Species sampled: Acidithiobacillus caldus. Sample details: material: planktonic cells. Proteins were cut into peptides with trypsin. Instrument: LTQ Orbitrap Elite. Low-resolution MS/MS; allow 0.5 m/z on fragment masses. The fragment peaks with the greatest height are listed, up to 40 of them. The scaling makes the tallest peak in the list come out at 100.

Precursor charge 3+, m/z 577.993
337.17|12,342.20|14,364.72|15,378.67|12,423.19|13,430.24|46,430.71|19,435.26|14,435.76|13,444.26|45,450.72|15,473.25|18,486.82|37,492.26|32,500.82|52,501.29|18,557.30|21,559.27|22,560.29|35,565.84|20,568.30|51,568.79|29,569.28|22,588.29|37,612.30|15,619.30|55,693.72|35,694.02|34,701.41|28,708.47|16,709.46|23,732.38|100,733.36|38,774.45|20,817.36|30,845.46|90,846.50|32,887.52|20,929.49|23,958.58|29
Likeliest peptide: (carb)-RKPYSVILLDEVEK (less likely) / RK(carb)PYSVILLDEVEK (less likely)
The site of the modification is ambiguous.
Measured neutral mass: 1730.957 Da
Assigned peaks for the leading candidate: y7++ at 423.19; b7-H2O++ at 435.26; b7++ at 444.26; b8++ at 500.82; b9++ at 557.30; b4 at 588.29; y5 at 619.30; y6 at 732.38; y6 isotope at 733.36; b6 at 774.45; y7 at 845.46; y7 isotope at 846.50; b7 at 887.52; y8 at 958.58